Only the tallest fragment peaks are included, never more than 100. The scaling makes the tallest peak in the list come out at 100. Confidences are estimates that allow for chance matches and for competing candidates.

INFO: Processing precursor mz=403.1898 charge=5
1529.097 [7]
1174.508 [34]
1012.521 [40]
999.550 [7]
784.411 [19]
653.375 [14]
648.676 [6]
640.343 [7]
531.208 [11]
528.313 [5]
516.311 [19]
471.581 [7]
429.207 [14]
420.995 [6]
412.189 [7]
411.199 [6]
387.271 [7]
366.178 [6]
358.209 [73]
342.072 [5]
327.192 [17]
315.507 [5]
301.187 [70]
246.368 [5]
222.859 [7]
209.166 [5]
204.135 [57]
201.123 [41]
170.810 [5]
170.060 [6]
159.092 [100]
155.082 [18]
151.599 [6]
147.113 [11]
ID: INHSDGEHFHFFWGPGK
Assignment confidence: 90%
Modifications: none | Theoretical neutral mass: 2010.9125 Da | Protein: Putative 4Fe-4S ferredoxin iron-sulfur binding domain protein (NVIE_023810, A0A060HU55) | Neutral mass: 2010.913 Da
Ion assignments: 147.113: y1 | 155.082: internal GP | 159.092: immonium W | 204.135: y2 | 301.187: y3 | 358.209: y4 | 411.199: y7-NH3 2+ | 1174.508: b10

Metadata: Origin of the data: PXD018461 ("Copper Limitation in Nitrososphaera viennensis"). Species of origin: Nitrososphaera viennensis EN76. Experimental condition: strain: EN76; material: cells; treatment: copper limitation (TETA chelator); time: 13 days; extract: TRIzol protein extract. Proteins were digested with trypsin. Recorded on Q Exactive Plus. Charge deconvolution was applied to those fragments whose charge was readable.